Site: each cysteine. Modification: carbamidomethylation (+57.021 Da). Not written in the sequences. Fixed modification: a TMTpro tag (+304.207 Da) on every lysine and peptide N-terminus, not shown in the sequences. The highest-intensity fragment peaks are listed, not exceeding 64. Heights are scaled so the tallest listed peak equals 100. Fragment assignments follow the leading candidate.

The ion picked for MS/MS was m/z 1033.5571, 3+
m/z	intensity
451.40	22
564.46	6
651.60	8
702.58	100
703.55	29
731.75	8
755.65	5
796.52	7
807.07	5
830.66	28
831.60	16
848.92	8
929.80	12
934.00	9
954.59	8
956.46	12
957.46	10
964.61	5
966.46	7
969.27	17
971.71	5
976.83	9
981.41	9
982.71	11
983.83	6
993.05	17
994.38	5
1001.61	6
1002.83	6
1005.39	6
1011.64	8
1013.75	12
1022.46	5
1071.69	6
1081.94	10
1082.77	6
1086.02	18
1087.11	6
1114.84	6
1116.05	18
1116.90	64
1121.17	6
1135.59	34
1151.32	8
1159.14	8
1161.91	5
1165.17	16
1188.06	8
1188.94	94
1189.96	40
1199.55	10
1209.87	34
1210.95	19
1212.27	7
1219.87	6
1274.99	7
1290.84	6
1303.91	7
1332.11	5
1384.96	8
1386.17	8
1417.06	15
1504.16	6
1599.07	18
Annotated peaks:
451.40	y3
702.58	y6
830.66	y7
929.80	y8
1116.05	y9
956.46	y17^2
731.75	b4
1188.94	b9
1384.96	b11
1086.02	b18^2
1135.59	b19^2
1199.55	b20^2
703.55	y6 isotope
831.60	y7 isotope
1189.96	b9 isotope
Shortlist:
* ISILGDEGVPVQVDGEAWVQPPGYIR, high, 90%
Monoisotopic mass: 3097.6409 Da | Intensity explained: 48% | Bond coverage: 8 of 25 | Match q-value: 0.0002 | Species: Homo sapiens

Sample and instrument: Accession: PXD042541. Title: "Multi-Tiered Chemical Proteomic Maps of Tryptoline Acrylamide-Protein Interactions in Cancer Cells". Organism: Homo sapiens. The sample: strain: Ramos; material: cells. The protease here was trypsin. Fragmentation: CID. Fragment tolerance: 0.5 m/z.